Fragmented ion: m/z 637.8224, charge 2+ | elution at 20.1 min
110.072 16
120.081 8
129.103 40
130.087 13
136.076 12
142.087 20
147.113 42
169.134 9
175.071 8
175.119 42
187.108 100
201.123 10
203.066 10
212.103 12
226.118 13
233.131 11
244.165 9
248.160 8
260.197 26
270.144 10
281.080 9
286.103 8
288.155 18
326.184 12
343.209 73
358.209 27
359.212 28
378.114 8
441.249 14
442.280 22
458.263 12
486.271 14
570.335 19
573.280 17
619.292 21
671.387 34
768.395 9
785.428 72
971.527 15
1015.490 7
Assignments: a2 = 175.071, y1 = 175.119, b2 = 203.066, b3-H2O = 286.103, y3-NH3 = 326.184, y3 = 343.209, y4 = 442.280, y8++ = 486.271, y5 = 570.335, y6 = 671.387, y7-NH3 = 768.395, y7 = 785.428, y8 = 971.527
Top candidate: DSTK[+58.0055]NTQVPAR [moderate]

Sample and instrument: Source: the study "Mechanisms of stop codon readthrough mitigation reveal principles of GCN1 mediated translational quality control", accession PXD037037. The study covers Caenorhabditis elegans and Homo sapiens. Proteolysis: trypsin. Mass spectrometer Q Exactive HF, fragmentation HCD.